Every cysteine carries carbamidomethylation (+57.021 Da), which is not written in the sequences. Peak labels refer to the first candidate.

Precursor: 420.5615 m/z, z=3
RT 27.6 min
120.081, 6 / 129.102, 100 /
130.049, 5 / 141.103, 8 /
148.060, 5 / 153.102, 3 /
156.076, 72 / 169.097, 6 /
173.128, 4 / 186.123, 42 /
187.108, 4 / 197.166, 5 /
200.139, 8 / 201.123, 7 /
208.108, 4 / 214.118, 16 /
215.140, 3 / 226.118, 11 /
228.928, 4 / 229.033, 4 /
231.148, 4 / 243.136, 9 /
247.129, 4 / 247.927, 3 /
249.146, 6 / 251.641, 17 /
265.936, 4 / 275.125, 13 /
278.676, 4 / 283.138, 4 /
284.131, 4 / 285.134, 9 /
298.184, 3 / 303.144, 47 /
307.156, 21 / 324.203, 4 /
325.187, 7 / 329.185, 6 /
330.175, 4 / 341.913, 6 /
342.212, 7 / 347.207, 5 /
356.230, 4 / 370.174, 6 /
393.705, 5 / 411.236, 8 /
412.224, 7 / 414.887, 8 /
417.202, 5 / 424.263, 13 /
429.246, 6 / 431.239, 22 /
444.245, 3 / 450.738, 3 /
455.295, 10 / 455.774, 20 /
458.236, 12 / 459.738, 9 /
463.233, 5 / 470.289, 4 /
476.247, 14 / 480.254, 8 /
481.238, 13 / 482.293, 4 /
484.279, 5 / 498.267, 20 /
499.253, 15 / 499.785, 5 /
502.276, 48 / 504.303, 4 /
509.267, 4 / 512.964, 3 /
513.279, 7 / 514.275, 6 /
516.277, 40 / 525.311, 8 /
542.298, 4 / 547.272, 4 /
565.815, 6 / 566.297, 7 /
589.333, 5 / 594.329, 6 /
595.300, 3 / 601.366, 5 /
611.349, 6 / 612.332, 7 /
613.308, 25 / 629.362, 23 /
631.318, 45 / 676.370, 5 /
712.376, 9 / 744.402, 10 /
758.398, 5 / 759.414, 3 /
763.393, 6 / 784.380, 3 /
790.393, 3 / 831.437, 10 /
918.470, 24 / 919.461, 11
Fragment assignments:
ion	m/z
Imm-F	120.08
y1+	156.08
VS-H2O internal	169.10
SL-CO internal	173.13
NV-CO internal	186.12
VS internal	187.11
AK internal	200.14
SL internal	201.12
NV internal	214.12
b2-NH3+	226.12
y4++	251.64
y2-H2O+	285.13
y2+	303.14
y5-H2O++	307.16
b3-H2O+	324.20
b3-NH3+	325.19
b3+	342.21
AKF internal	347.21
b4-H2O+	411.24
b4-NH3+	412.22
p-NH3+++	414.89
b4+	429.25
y3+	431.24
y8-H2O++	450.74
y8++	459.74
EAKF internal	476.25
b5-H2O+	498.27
b5-NH3+	499.25
y4+	502.28
y9++	509.27
b5+	516.28
y10++	566.30
a6+	601.37
b6-H2O+	611.35
b6-NH3+	612.33
y5-H2O+	613.31
b6+	629.36
y5+	631.32
y6+	744.40
b7+	758.40
y7+	831.44
y8+	918.47
Best candidate: KNVSSLEAKFH
P(correct): 99%
Modifications: none
Explained intensity: 60%
From protein: Amphiphysin (AMPH, P49418)
Location: 207-217
Taxon: Homo sapiens

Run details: The sample comes from Homo sapiens. The peptides come from proteins digested with Lys-N. Data were collected with HCD fragmentation on Orbitrap Eclipse.